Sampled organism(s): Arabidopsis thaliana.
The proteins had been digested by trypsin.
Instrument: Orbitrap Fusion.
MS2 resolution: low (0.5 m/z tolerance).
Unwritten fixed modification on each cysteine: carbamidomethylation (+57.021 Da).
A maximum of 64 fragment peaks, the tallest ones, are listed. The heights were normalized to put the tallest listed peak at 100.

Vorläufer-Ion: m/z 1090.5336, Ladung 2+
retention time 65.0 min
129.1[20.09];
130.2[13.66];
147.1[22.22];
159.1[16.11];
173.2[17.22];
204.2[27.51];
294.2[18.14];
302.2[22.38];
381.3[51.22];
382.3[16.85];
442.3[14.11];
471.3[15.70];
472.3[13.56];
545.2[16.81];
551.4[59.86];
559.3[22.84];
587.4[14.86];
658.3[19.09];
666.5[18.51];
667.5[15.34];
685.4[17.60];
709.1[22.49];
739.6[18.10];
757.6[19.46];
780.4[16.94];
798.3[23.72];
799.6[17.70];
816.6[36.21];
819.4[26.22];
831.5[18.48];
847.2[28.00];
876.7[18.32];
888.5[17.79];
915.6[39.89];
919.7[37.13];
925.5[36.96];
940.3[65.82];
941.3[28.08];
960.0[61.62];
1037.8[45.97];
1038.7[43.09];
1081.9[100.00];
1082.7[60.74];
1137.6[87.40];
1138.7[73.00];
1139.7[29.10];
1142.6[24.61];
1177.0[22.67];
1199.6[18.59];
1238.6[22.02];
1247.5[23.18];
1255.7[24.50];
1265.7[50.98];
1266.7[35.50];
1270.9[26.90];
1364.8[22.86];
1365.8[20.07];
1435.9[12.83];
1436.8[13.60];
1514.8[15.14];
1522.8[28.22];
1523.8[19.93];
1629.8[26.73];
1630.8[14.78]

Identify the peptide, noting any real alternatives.
TAEWGLSAVKPDSGDDGISFK
Assignment confidence: 0.99

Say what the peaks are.
1081.9 (p-H2O++) | 1137.6 (y11+) | 1138.7 (y11+ 13C) | 940.3 (y18++) | 551.4 (y5+) | 381.3 (y3+) | 1265.7 (y12+) | 915.6 (b9+) | 925.5 (y9+) | 816.6 (b8+) | 1266.7 (y12+ 13C) | 1522.8 (y15+) | 847.2 (y17++) | 1629.8 (b16+) | 1255.7 (b12+) | 1364.8 (y13+) | 302.2 (b3+) | 147.1 (y1+) | 1238.6 (b12-NH3+) | 129.1 (y1-H2O+) | 1365.8 (y13+ 13C) | 1523.8 (y15+ 13C) | 658.3 (b6+) | 666.5 (y6+) | 294.2 (y2+) | 173.2 (b2+) | 382.3 (y3+ 13C) | 545.2 (b5+) | 159.1 (Imm-W) | 1514.8 (b15+) | 1630.8 (b16+ 13C) | 1436.8 (y14+ 13C) | 1435.9 (y14+)

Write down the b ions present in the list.
b2, b3, b5, b6, b8, b9, b12, b15 and b16.

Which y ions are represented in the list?
y1, y2, y3, y5, y6, y9, y11, y12, y13, y14, y15, y17 and y18.

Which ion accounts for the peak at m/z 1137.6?
The peak at m/z 1137.6 is y11+: the last 11 residues (PDSGDDGISFK), charge 1+.

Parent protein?
Phototropin-2 (PHOT2, P93025), residues 70 to 90 (shared; other genes: 1).